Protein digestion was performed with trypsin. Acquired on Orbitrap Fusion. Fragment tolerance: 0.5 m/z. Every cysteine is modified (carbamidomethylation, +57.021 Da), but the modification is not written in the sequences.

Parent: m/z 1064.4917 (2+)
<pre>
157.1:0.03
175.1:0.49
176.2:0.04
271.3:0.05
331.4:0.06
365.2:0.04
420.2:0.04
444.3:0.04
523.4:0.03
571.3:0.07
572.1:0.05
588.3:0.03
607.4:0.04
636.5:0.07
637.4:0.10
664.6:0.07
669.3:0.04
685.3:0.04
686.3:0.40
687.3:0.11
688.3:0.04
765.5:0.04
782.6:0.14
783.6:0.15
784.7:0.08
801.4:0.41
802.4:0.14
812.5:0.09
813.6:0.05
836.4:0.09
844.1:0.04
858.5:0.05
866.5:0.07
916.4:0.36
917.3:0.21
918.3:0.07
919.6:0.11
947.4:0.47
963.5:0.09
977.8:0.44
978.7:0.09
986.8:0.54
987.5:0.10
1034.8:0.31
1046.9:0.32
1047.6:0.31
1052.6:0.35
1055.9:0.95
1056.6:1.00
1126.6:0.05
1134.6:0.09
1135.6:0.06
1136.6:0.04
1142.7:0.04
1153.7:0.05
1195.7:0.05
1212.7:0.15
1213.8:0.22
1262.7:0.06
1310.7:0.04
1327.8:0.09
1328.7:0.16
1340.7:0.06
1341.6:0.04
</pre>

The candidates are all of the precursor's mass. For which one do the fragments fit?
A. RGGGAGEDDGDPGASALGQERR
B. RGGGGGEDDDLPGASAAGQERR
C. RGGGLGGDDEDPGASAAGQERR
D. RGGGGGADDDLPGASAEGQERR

Choose B, RGGGGGEDDDLPGASAAGQERR.

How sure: 99%
Fragment assignments: 1055.9 = p-H2O^2 | 986.8 = y21^2 | 175.1 = y1 | 977.8 = b21^2 or y21-H2O^2 | 801.4 = b9 | 686.3 = b8 | 916.4 = b10 | 917.3 = b10 M+1 | 1212.7 = y12 | 802.4 = b9 M+1 | 687.3 = b8 M+1 | 1327.8 = y13 | 664.6 = y13^2 | 331.4 = y2 | 1195.7 = y12-NH3 | 1126.6 = b12 | 271.3 = b3 | 1341.6 = b15 | 844.1 = y16^2 | 1310.7 = y13-NH3 | 669.3 = b8-NH3 | 588.3 = y4 | 157.1 = y1-H2O